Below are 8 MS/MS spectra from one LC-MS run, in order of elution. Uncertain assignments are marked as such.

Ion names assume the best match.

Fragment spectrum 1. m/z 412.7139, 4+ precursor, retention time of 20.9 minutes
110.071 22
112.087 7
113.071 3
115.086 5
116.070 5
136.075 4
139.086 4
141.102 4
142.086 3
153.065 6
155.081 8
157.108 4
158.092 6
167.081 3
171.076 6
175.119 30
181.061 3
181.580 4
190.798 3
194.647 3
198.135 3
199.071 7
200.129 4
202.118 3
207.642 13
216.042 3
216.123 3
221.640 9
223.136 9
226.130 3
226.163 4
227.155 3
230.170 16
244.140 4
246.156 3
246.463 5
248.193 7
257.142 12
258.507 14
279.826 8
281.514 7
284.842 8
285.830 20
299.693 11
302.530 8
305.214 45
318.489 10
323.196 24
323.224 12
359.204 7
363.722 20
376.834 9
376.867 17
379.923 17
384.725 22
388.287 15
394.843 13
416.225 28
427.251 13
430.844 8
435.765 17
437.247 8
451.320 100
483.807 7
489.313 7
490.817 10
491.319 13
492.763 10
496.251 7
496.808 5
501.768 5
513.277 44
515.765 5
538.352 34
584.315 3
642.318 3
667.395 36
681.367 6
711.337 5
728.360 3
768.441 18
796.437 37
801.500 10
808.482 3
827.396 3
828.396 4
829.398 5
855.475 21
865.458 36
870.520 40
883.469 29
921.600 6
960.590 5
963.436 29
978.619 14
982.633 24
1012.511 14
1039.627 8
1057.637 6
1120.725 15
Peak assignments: y1 (451.320); whole tag (305.214); b4-H2O (796.437); y5-H3PO4 (865.458); y3 (667.395); y2 (538.352); b5-H3PO4 (883.469); y5 (963.436); Imm-H (110.071); b6-H3PO4 (1012.511); b2²⁺ (299.693); b1²⁺ (221.640); Imm-R-NH3 (112.087); y1²⁺ (226.163); b2³⁺ (200.129)
Top candidate: [TMTpro]-HRSES[Phospho]ESK[TMTpro]
Reliability: uncertain, 45%
Other contenders: [TMTpro]-HRS[Phospho]ESESK[TMTpro] (outside chance, 35%); [TMTpro]-HRSESES[Phospho]K[TMTpro] (outside chance, 15%)
Taxon: Mus musculus | Measured neutral mass: 1646.826 Da

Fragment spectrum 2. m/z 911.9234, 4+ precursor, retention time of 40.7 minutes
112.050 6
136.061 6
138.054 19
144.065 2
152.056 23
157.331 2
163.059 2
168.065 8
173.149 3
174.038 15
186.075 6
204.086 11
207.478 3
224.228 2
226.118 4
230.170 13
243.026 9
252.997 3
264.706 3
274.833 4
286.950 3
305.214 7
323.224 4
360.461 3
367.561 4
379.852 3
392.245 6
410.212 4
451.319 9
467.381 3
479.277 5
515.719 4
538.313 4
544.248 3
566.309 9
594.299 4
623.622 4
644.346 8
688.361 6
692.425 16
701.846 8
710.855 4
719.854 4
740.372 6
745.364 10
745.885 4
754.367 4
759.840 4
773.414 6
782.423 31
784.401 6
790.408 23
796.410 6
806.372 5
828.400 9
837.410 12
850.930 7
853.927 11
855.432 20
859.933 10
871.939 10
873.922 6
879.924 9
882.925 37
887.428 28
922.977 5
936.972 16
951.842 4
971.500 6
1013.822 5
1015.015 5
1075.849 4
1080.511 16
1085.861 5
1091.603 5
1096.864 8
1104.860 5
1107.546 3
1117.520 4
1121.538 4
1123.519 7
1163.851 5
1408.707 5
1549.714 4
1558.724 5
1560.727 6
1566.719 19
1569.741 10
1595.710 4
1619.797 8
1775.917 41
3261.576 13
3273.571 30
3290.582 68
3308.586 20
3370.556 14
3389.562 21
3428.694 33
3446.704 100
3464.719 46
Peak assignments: y15 (1775.917); y13²⁺ (782.423); prec-H3PO4⁴⁺ (887.428); b9-H3PO4 (1080.511); y4 (692.425); y1 (451.319); b3 (566.309); whole tag (305.214); b1 (392.245); y17-H3PO4²⁺ (971.500); y13-H2O²⁺ (773.414); y18-H3PO4²⁺ (1015.015); b2 (479.277); y8 (1091.603); y16-H3PO4²⁺ (922.977); b12-H3PO4²⁺ (710.855); b12²⁺ (759.840); a3 (538.313); b13-H3PO4²⁺ (754.367)
Top candidate: [TMTpro]-SSSPS[Phospho]SSSSPSRSPS[Phospho]PDSAASRPQSSPGSK[TMTpro]
Reliability: uncertain, 50%
Other contenders: [TMTpro]-SSSPSS[Phospho]SSSPSRSPS[Phospho]PDSAASRPQSSPGSK[TMTpro] (outside chance, 15%); [TMTpro]-SSS[Phospho]PSSSSSPSRSPS[Phospho]PDSAASRPQSSPGSK[TMTpro] (outside chance, 10%)
Measured neutral mass: 3643.664 Da

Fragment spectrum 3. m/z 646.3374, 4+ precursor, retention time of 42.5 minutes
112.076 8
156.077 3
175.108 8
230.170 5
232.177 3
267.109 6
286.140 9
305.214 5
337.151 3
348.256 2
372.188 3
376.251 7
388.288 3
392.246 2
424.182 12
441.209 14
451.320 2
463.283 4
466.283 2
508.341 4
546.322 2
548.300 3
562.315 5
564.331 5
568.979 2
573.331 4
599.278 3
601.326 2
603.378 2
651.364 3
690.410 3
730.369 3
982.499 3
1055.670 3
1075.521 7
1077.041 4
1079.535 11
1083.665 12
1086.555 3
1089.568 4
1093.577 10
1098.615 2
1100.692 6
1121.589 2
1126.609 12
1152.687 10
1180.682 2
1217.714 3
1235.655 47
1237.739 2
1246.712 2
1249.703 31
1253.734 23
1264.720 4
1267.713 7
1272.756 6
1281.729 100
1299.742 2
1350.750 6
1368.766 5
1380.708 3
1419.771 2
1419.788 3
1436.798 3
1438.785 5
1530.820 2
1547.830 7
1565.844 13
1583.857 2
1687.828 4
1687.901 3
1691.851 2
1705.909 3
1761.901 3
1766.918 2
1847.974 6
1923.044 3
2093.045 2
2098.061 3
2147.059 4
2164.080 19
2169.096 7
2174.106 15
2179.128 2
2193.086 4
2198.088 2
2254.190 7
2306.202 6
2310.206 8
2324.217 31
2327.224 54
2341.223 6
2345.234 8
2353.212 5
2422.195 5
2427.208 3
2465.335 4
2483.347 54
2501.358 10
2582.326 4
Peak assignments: y8 (1235.655); b7-H3PO4 (1249.703); a6 (1152.687); b1 (376.251); b12-H3PO4 (1847.974); whole tag (305.214); b3 (562.315); y2 (508.341); prec (2582.326); y12-H3PO4 (1923.044); y6 (982.499); y1 (451.320); a1 (348.256); b6 (1180.682)
Top candidate: [TMTpro]-AADEK[TMTpro]GS[Phospho]PRTEDEGK[TMTpro]
Reliability: probable, 85%
Mods: a TMTpro tag on the N-terminus, a TMTpro tag on K5, phosphorylation on S7 and a TMTpro tag on K15 | Precursor error: -0.1 ppm | Taxon: Mus musculus | Measured neutral mass: 2581.320 Da

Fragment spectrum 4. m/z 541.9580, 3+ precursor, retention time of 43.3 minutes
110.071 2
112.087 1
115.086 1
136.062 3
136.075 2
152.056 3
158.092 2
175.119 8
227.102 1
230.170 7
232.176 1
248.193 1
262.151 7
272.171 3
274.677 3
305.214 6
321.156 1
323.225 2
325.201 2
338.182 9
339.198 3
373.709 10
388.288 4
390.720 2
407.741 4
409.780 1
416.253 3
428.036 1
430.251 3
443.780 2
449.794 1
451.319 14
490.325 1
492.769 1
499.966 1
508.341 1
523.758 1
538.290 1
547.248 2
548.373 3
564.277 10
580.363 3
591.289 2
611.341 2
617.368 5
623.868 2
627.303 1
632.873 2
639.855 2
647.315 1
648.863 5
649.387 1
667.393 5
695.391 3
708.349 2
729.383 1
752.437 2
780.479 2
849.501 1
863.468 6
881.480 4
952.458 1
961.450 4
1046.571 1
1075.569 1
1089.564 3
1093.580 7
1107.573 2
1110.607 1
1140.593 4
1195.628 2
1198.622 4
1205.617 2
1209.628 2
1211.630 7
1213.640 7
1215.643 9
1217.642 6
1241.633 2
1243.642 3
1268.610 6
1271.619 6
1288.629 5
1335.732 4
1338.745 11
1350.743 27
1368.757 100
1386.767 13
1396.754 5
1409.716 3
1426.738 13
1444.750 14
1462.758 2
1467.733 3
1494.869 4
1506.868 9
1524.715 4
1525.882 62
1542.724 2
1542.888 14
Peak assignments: y1 (451.319); b4-H3PO4²⁺ (373.709); whole tag (305.214); y3 (667.393); y2 (580.363); b3²⁺ (339.198); b2²⁺ (274.677); b5-H3PO4²⁺ (430.251); y4 (780.479); y5-H3PO4 (849.501); b7-H3PO4 (1075.569); Imm-R-NH3 (112.087); b7-H3PO4²⁺ (538.290); y3-H2O (649.387)
Top candidate: [TMTpro]-RSES[Phospho]LSEK[TMTpro]
Reliability: probable, 90%
Mods: a TMTpro tag on the N-terminus, phosphorylation on S4 and a TMTpro tag on K8 | Precursor error: -0.3 ppm | Taxon: Mus musculus | Measured neutral mass: 1622.852 Da

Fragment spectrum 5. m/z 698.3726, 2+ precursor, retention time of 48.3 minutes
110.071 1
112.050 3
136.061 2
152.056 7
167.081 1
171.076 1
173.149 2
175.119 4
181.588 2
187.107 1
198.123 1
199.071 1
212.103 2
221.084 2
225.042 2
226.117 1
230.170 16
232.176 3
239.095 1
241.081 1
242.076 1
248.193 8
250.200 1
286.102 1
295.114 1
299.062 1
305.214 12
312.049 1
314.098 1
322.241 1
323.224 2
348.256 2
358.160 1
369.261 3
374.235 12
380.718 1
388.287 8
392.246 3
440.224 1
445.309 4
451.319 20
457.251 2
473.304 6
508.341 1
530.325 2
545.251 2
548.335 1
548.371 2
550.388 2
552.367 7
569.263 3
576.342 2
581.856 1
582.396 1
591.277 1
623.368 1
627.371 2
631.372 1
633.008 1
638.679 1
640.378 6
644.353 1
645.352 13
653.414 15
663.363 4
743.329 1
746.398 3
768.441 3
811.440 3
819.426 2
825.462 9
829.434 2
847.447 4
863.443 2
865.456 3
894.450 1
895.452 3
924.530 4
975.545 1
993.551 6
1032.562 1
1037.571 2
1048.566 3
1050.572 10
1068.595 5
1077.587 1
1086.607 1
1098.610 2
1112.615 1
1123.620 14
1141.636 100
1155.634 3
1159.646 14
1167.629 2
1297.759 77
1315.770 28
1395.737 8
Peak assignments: y1 (451.319); y3 (653.414); b4-H3PO4 (645.352); whole tag (305.214); y5 (825.462); prec (1395.737); y2 (552.367); b2-H3PO4 (473.304); y6 (924.530); b6-H3PO4 (847.447); y4 (768.441); b5-H3PO4 (746.398); b3-H3PO4 (530.325); b4 (743.329)
Top candidate: [TMTpro]-S[Phospho]VGDTTK[TMTpro]
Reliability: secure, 99%
Mods: a TMTpro tag on the N-terminus, phosphorylation on S1 and a TMTpro tag on K7 | Precursor error: +0.2 ppm | Taxon: Mus musculus | Measured neutral mass: 1394.731 Da

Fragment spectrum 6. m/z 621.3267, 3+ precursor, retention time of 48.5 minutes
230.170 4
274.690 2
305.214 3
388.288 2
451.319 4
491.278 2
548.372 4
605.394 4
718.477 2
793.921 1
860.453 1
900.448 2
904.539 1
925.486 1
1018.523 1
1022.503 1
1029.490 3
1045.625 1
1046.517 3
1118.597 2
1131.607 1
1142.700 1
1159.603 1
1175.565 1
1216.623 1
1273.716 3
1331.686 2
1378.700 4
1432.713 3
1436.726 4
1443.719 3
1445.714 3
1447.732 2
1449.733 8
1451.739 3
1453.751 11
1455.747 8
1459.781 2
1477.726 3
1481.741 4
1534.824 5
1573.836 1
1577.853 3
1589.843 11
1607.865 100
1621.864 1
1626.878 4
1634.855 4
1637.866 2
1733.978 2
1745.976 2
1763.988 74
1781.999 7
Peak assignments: y1 (451.319); y3 (605.394); y2 (548.372); b8-H3PO4 (1046.517); whole tag (305.214); y10-H3PO4 (1273.716); b2 (491.278); y4 (718.477); y2²⁺ (274.690); b9-H3PO4 (1159.603); y6 (904.539); b10-H3PO4 (1216.623); b6-H3PO4 (860.453)
Top candidate: [TMTpro]-GES[Phospho]GSRGELGPK[TMTpro]
Reliability: uncertain, 50%
Other contenders: [TMTpro]-GESGS[Phospho]RGELGPK[TMTpro] (uncertain, 40%)
Taxon: Mus musculus | Measured neutral mass: 1860.958 Da

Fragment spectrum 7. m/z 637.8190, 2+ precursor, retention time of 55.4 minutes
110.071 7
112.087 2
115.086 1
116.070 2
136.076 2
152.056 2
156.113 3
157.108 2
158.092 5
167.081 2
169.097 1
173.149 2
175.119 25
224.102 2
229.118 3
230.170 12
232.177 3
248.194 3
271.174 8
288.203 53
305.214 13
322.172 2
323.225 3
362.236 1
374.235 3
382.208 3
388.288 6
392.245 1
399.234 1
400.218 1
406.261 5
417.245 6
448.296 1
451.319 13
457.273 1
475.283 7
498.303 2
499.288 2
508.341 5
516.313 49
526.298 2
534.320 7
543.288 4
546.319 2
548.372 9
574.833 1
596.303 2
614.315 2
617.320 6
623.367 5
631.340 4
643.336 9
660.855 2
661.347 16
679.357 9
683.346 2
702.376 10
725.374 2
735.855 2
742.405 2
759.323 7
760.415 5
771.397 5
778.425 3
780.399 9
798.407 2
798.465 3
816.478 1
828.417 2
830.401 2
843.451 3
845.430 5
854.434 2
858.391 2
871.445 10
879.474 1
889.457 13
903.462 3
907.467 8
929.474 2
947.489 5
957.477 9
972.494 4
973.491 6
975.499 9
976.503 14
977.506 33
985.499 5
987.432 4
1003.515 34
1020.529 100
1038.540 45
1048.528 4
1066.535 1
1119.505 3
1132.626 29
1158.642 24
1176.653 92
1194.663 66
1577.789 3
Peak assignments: y2 (288.203); y4 (516.313); y1 (175.119); b4-H3PO4 (661.347); b6-H3PO4 (889.457); whole tag (305.214); y6 (702.376); y2-NH3 (271.174); b2-H3PO4 (475.283); b4 (759.323); y3 (417.245); y7-H3PO4 (771.397); b1 (406.261); b5-H3PO4 (760.415); y1-NH3 (158.092); b6 (987.432); y5 (631.340); b3-H3PO4 (546.319); Imm-R-NH3 (112.087); b5 (858.391); y1-H2O (157.108); y5-NH3 (614.315); a5 (830.401); y4-H2O (498.303); y4-NH3 (499.288); y3-NH3 (400.218); y3-H2O (399.234)
Top candidate: [TMTpro]-TS[Phospho]ADVEIR
Reliability: secure, 99%
Mods: a TMTpro tag on the N-terminus and phosphorylation on S2 | Precursor error: -0.4 ppm | Measured neutral mass: 1273.623 Da

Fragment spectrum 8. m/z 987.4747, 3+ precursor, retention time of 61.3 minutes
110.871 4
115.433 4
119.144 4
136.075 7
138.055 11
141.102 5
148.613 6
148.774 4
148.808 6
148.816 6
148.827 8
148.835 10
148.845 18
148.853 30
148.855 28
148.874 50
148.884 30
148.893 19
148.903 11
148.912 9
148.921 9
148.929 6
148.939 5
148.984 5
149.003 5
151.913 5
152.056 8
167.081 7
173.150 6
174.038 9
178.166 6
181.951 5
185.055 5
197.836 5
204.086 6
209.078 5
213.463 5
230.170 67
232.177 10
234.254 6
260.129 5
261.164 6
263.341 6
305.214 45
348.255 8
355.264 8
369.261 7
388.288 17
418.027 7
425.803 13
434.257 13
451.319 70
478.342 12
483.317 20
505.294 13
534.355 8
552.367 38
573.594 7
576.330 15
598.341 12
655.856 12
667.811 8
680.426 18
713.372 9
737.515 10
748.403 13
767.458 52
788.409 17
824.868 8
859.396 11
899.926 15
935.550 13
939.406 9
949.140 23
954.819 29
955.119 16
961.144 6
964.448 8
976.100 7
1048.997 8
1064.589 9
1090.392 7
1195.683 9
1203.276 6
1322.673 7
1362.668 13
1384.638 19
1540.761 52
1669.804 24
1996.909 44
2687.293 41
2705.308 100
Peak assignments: y1 (451.319); y4 (767.458); b8 (1540.761); whole tag (305.214); b12-H3PO4 (1996.909); y2 (552.367); prec-H3PO4³⁺ (954.819); b9 (1669.804); b3²⁺ (483.317); y3 (680.426); b10²⁺ (899.926); b2²⁺ (425.803); y6-H3PO4 (935.550); b6²⁺ (655.856); b5²⁺ (598.341); b1 (737.515); b7²⁺ (713.372); y7-H3PO4 (1064.589); b5 (1195.683); y2-H2O (534.355); b11²⁺ (964.448); b1²⁺ (369.261); y9-H3PO4 (1322.673)
Top candidate: [TMTpro]-K[TMTpro]LDDDDDDEEES[Phospho]VSQTK[TMTpro]
Reliability: secure, 98%
Mods: a TMTpro tag on the N-terminus, a TMTpro tag on K1, phosphorylation on S12 and a TMTpro tag on K17 | Precursor error: +0.6 ppm | Measured neutral mass: 2959.402 Da

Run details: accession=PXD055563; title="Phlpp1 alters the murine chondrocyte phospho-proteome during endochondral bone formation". Species of origin: Mus musculus. Sample details: material: chondrocytes; extract: phosphopeptide enriched (Fe-NTA); fraction: 04. Enzyme: trypsin. These spectra were measured on Orbitrap Fusion Lumos.